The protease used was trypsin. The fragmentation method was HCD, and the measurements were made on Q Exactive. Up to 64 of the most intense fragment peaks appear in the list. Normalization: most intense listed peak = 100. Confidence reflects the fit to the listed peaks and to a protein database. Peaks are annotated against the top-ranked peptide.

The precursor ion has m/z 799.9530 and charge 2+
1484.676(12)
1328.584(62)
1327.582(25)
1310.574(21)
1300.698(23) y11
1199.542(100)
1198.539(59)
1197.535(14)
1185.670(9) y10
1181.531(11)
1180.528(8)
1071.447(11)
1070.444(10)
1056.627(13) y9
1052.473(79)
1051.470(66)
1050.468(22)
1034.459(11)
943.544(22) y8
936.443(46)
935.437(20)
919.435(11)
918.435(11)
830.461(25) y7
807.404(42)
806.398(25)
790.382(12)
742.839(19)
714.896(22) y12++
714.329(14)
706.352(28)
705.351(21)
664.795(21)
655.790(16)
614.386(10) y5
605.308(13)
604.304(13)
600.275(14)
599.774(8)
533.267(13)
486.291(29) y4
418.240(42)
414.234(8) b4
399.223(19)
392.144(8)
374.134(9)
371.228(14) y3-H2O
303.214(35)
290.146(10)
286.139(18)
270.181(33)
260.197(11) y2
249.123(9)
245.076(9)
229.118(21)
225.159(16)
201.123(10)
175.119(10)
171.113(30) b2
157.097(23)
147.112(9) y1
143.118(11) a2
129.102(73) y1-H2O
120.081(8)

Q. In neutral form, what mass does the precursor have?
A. Mass (neutral) 1597.891 Da, computed as (m/z − 1.00728) × 2.

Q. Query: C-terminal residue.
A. Lysine (K).

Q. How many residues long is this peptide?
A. Peptide length = 14 residues.

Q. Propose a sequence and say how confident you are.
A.
1. AVKDELLSEKPEIK	confident
Further peaks fit a co-eluting peptide: LGVEFDETTADDRK/2 at m/z 798.38, with b3 at 270.18 | y2 at 303.21 | b4 at 399.22 | y3 at 418.24 | y4 at 533.27 | y5 at 604.30 | y6 at 705.35 | y7 at 806.40 | y8 at 935.44 | y9 at 1050.47 | y10 at 1197.54